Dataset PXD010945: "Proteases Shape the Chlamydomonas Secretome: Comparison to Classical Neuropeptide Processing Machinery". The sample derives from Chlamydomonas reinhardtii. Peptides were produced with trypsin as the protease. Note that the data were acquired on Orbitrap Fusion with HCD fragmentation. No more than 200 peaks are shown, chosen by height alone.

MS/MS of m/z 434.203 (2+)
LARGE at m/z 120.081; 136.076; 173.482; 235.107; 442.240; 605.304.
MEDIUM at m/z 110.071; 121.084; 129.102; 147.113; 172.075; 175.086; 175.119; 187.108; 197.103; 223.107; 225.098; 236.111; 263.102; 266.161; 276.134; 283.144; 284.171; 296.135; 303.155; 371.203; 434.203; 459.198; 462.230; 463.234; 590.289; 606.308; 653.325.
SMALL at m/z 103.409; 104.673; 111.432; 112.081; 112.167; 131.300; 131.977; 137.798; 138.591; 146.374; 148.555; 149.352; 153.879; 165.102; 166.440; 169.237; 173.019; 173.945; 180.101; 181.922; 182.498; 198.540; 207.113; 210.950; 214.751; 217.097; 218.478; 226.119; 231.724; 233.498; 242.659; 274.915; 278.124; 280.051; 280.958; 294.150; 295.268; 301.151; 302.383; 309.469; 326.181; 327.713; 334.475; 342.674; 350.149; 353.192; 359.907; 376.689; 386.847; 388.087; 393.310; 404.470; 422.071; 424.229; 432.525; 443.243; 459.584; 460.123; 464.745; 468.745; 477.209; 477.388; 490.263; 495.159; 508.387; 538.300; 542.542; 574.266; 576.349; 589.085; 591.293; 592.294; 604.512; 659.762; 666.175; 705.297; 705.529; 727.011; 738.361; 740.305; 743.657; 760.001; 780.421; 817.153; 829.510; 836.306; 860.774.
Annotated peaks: 147.113 y1, 284.171 y2, 371.203 y3, 442.240 y4, 605.304 y5, 303.155 y5++, 376.689 y6++, 263.102 b2, 129.102 y1-H2O, 266.161 y2-H2O, 353.192 y3-H2O, 424.229 y4-H2O, 294.150 y5-H2O++, 235.107 a2, 434.203 prec++, 197.103 int(SH-CO), 225.098 int(SH), 278.124 int(ASH-H2O), 296.135 int(ASH), 459.198 int(YASH), 110.071 H immonium, 120.081 F immonium, 136.076 Y immonium, 121.084 F immonium isotope, 236.111 a2 isotope, 443.243 y4 isotope, 606.308 y5 isotope
Sequence: DFYASHK - almost certain, 99%
Chemical formula: C40H54N10O12 | Cleavages seen: 6 of 6 | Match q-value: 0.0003 | From protein: Glutathione S-transferase (CHLRE_02g142200v5, A0A2K3E438) | Organism: Chlamydomonas reinhardtii | Order taken from the database: none